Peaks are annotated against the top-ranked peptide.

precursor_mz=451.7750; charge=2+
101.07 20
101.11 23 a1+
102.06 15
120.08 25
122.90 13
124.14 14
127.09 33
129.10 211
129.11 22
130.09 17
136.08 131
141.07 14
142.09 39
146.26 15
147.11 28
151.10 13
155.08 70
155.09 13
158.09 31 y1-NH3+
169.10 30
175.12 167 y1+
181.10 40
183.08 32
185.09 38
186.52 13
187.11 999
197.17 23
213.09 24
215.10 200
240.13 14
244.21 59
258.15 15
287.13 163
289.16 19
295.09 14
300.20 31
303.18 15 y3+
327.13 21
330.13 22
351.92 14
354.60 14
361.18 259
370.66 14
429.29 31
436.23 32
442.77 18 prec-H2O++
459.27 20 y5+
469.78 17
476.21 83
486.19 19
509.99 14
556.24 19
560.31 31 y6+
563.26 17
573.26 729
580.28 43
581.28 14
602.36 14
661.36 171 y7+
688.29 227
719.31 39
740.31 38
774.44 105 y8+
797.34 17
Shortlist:
#1 KLTTGVGAR: high, 90%
Monoisotopic mass: 901.5345 Da
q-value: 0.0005
Source protein: Unconventional myosin IB (EHI_110810, C4LUC7)
Protein positions: 338-346
Protein's organism: Entamoeba histolytica
Order not fixed by the main ion series: G5-V6, G7-A8
Further peaks fit a co-eluting peptide: DVDPDGER/2 at m/z 451.70, with b2+ (215.10), b3+ (330.13), y3+ (361.18), y4+ (476.21), y5+ (573.26), y6+ (688.29)

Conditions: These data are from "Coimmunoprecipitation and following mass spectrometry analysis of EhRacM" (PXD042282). Organism(s): Entamoeba histolytica HM-1:IMSS. Sample conditions: strain: HM-1:IMSS; material: trophozoites; genotype: HA-EhRacM overexpression; treatment: DSP crosslinking; medium: BIS medium; extract: anti-HA co-immunoprecipitation eluate. Peptides were produced with trypsin as the protease. These spectra were measured on Orbitrap Fusion Lumos.